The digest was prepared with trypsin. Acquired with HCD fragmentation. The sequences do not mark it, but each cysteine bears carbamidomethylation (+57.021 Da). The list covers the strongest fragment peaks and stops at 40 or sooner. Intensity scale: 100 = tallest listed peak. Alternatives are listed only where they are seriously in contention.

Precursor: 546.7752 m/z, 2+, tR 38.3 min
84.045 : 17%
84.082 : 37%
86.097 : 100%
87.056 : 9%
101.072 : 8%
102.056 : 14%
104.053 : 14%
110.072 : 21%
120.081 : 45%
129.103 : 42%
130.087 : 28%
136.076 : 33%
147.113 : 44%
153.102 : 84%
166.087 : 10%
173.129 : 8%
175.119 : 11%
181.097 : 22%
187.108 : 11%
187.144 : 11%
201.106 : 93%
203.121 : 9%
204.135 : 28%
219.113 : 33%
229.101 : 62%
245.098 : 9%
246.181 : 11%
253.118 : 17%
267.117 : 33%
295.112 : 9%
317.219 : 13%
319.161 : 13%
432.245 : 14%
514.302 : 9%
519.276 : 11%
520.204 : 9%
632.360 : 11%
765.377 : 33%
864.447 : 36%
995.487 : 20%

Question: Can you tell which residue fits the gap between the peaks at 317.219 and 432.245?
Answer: The separation is 115.026, consistent with aspartate (D) at residue mass 115.027.

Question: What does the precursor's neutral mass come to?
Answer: 1091.536 Da, calculated as (m/z − 1.00728) × 2.

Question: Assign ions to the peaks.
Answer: imm. E-H2O = 84.05, imm. K-NH3 = 84.08, imm. E = 102.06, imm. M = 104.05, imm. F = 120.08, y1-H2O+ = 129.10, y1-NH3+ = 130.09, y1+ = 147.11, a2+ = 201.11, b2+ = 229.10, y2+ = 246.18, y3+ = 317.22, y4+ = 432.25, y7+ = 765.38, y8+ = 864.45, y9+ = 995.49

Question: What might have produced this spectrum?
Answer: PMVGFEDAVK
Confidence in the match: 99%

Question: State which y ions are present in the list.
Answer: y1, y2, y3, y4, y7, y8 and y9.